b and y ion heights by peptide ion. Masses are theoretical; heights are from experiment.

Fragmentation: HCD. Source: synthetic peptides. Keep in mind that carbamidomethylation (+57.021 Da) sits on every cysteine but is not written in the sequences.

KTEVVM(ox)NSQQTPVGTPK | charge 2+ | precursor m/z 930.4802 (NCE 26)
244.166	100	y2
359.193	7	b3
402.235	27	y4
458.261	30	b4
557.329	27	b5
598.356	63	y6
631.806	7	b11 2+
699.404	16	y7
704.365	8	b6
818.408	9	b7
827.462	12	y8
866.433	11	y16 2+
955.521	9	y9
1042.553	21	y10
1156.596	32	y11
1161.557	13	b10
1262.604	50	b11
1303.631	45	y12
1402.699	32	y13
1458.726	20	b13
1501.768	16	y14
1616.795	36	b15

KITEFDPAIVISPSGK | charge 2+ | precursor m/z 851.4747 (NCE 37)
147.113	16	y1
204.134	28	y2
242.186	10	b2
291.166	23	y3
343.234	6	b3
388.219	100	y4
472.277	4	b4
475.251	76	y5
588.335	25	y6
619.345	5	b5
687.404	25	y7
706.395	4	b13 2+
734.372	24	b6
800.488	9	y8
871.525	3	y9
902.462	13	b8
968.578	31	y10
1015.546	18	b9
1083.604	8	y11
1114.614	10	b10
1227.698	5	b11
1230.673	4	y12
1460.763	7	y14

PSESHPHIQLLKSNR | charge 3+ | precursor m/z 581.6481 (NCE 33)
175.119	35	y1
185.092	33	b2
376.194	19	y3
386.672	24	b7 2+
401.167	13	b4
486.303	6	y8 2+
504.289	28	y4
507.244	31	b9 2+
538.226	20	b5
554.833	15	y9 2+
563.786	17	b10 2+
603.359	100	y10 2+
617.373	32	y5
671.889	11	y11 2+
715.405	23	y12 2+
730.457	20	y6
779.926	34	y13 2+
823.442	100	y14 2+
858.516	29	y7
971.600	19	y8
1205.711	30	y10

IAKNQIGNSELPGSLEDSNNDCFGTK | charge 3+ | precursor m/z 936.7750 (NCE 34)
147.113	74	y1
185.128	33	b2
248.160	29	y2
305.182	60	y3
452.250	47	y4
555.325	36	b5
612.281	100	y5
668.409	64	b6
727.308	42	y6
820.846	76	y15 2+
841.351	38	y7
927.466	35	b18 2+
955.394	40	y8
1042.426	75	y9
1042.447	75	y19 2+
1055.548	54	b10
1157.453	91	y10
1168.632	41	b11
1286.495	80	y11
1399.579	32	y12

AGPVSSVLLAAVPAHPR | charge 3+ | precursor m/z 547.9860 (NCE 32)
129.066	2	b2
175.119	1	y1
205.119	2	y3 2+
226.119	6	b3
240.638	1	y4 2+
272.172	6	y2
289.164	27	y5 2+
325.187	3	b4
338.698	3	y6 2+
374.217	1	y7 2+
409.231	4	y3
409.735	1	y8 2+
412.219	1	b5
480.268	4	y4
522.819	1	y10 2+
572.353	1	y11 2+
577.320	100	y5
598.320	2	b7
615.870	1	y12 2+
659.385	4	y13 2+
676.389	12	y6
708.920	1	y14 2+
711.404	4	b8
747.426	16	y7
757.446	1	y15 2+
785.957	1	y16 2+
818.463	17	y8
824.488	4	b9
895.525	4	b10
931.547	7	y9
966.562	1	b11
1044.631	2	y10
1230.732	1	y12
1317.764	1	y13

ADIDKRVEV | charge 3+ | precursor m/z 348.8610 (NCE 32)
118.086	17	y1
187.071	9	b2
315.700	7	y5 2+
373.214	12	y6 2+
429.756	6	y7 2+
487.269	9	y8 2+
502.298	19	y4
630.393	69	y5
745.420	100	y6

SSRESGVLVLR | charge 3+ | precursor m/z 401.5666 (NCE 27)
175.071	1	b2
175.119	17	y1
194.139	3	y3 2+
250.681	12	y4 2+
274.127	1	b5 2+
288.203	48	y2
300.216	1	y5 2+
302.638	2	b6 2+
331.172	2	b3
352.172	3	b7 2+
387.271	85	y3
408.714	1	b8 2+
460.215	2	b4
500.355	100	y4
514.814	3	y9 2+
547.247	4	b5
558.330	6	y10 2+
599.424	4	y5
604.269	72	b6
656.445	2	y6
703.337	67	b7
816.421	11	b8
915.489	1	b9

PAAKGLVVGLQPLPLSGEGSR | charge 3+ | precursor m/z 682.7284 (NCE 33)
169.097	5	b2
175.119	4	y1
240.134	4	b3
319.172	5	y3
353.180	1	y7 2+
368.229	4	b4
368.739	1	b8 2+
397.250	6	b9 2+
401.706	26	y8 2+
425.251	2	b5
448.215	1	y4
453.792	7	b10 2+
458.248	2	y9 2+
505.237	5	y5
506.775	4	y10 2+
517.821	11	b11 2+
538.335	6	b6
566.348	4	b12 2+
592.269	18	y6
637.403	12	b7
705.353	7	y7
736.472	10	b8
793.493	15	b9
802.405	100	y8
906.577	17	b10
915.489	6	y9
1012.542	75	y10
1034.636	16	b11
1140.601	3	y11
1244.772	1	b13
1310.706	1	y13

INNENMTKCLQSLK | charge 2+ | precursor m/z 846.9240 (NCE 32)
147.113	51	y1
228.134	63	b2
260.197	35	y2
342.177	26	b3
347.229	84	y3
471.220	26	b4
475.287	32	y4
489.276	4	y8 2+
553.242	5	b9 2+
585.263	7	b5
588.372	28	y5
611.818	20	y10 2+
673.813	6	b11 2+
676.339	26	y11 2+
716.303	18	b6
717.329	13	b12 2+
733.361	87	y12 2+
748.402	91	y6
790.382	100	y13 2+
817.351	6	b7
876.497	43	y7
945.446	11	b8
977.545	83	y8
1105.476	13	b9
1108.585	42	y9
1218.561	20	b10
1222.628	60	y10
1351.671	20	y11
1465.714	21	y12

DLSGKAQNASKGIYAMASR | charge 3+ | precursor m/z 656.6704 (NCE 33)
175.119	17	y1
229.118	33	b2
262.151	4	y2
316.150	8	b3
333.188	7	y3
350.685	2	b7 2+
373.172	1	b4
407.706	2	b8 2+
443.225	3	b9 2+
464.229	20	y4
498.768	15	y9 2+
501.267	4	b5
535.266	35	y5
542.284	6	y10 2+
550.788	1	b11 2+
572.304	6	b6
577.803	3	y11 2+
579.299	15	b12 2+
634.824	6	y12 2+
635.841	4	b13 2+
698.329	76	y6
698.854	7	y13 2+
700.362	7	b7
717.373	3	b14 2+
734.372	36	y14 2+
798.420	13	y15 2+
811.413	18	y7
814.405	5	b8
818.412	3	b16 2+
826.930	22	y16 2+
868.435	100	y8
870.446	63	y17 2+
885.442	5	b9
972.474	6	b10
996.530	13	y9
1083.562	15	y10
1154.599	4	y11
1268.642	5	y12